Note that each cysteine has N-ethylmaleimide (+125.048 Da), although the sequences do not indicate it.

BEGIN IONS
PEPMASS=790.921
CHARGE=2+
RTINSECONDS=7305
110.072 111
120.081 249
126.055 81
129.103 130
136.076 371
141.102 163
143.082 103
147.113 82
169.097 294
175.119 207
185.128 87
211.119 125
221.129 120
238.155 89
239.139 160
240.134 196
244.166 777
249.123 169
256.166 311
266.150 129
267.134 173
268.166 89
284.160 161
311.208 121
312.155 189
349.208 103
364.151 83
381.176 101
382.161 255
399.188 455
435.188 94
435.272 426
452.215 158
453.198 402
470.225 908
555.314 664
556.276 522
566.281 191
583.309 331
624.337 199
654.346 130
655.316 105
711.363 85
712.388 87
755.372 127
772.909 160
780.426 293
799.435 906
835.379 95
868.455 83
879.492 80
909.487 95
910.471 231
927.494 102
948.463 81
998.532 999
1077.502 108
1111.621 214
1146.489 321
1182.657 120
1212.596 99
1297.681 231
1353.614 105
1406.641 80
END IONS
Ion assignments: no ion series assigned
ID: not identified
Measured neutral mass: 1579.827 Da

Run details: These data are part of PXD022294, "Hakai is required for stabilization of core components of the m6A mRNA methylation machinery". The material is from Drosophila melanogaster. Digestion protease: trypsin. The peptide ions were fragmented by HCD; the mass spectrometer was Q Exactive Plus.